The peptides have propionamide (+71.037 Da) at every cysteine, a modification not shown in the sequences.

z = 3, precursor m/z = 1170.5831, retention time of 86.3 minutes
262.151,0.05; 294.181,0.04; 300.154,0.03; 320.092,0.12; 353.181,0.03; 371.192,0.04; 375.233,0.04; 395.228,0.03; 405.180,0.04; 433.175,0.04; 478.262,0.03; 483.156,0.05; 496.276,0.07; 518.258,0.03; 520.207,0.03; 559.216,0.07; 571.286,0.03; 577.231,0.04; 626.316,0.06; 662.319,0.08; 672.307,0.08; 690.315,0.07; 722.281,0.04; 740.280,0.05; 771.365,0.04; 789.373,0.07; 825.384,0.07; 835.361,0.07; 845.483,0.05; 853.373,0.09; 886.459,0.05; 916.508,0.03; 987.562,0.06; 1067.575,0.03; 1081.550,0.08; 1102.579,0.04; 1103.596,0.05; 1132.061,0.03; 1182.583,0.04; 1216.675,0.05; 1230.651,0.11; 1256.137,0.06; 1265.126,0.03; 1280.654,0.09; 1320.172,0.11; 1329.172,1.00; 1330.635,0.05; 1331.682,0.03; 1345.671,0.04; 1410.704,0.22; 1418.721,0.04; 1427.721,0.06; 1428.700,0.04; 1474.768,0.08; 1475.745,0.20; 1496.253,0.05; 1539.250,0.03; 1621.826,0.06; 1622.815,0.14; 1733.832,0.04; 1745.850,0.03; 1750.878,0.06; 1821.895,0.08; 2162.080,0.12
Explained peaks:
- int PPV, 294.181
- b3+, 320.092
- int PPVT, 395.228
- a4+, 405.180
- b4+, 433.175
- int PPVTT, 496.276
- b5+, 520.207
- b6-H2O+, 559.216
- b6+, 577.231
- b7-CH4SO+, 626.316
- a7+, 662.319
- b7-H2O+, 672.307
- b7+, 690.315
- b8-CH4SO+, 789.373
- a8+, 825.384
- b8-H2O+, 835.361
- b8+, 853.373
- y9+, 1067.575
- y19++, 1081.550
- y20++, 1132.061
- y21++, 1182.583
- y10+, 1230.651
- y23++, 1280.654
- y24-H2O++, 1320.172
- y24++, 1329.172
- b13-H2O+, 1330.635
- y11+, 1345.671
- y25++, 1410.704
- y12-NH3+, 1427.721
- y28++, 1539.250
- y15+, 1745.850
- y19+, 2162.080
Plausible peptides:
* GM(ox)DLSGIYPPVTTPFTATAEVDYGKLEENLHK, probability 0.90
Theoretical neutral mass: 3508.7072 Da
Matched intensity: 65%
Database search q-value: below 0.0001
Protein match: 4-hydroxy-2-oxoglutarate aldolase, mitochondrial (HOGA1, Q0P5I5)
Protein's organism: Bos taurus
Likely also present: EVAAFAQFGSDLDAATQQLLSR, 2+, precursor 1169.59. Ions: y2+ 262.151, b3+ 300.154, b4+ 371.192, y3+ 375.233, b5+ 518.258, y7+ 845.483, y9+ 987.562, y10+ 1102.579, y15+ 1621.826

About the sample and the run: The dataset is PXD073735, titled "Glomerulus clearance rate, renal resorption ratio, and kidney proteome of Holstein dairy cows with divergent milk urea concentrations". The sample was prepared from Bos taurus. The study asks why Holstein dairy cows with high milk urea concentrations have lower renal clearance of urea, uric acid and creatinine. It compares renal clearance and the kidney cortex and medulla proteome of 9 high-milk-urea cows with 9 low-milk-urea cows kept on the same diet. Conditions of this sample: strain: German Holstein; material: kidney cortex and medulla; medium: total mixed ration, 15% crude protein. The protease here was trypsin. What were the spectra measured on? Q Exactive HF.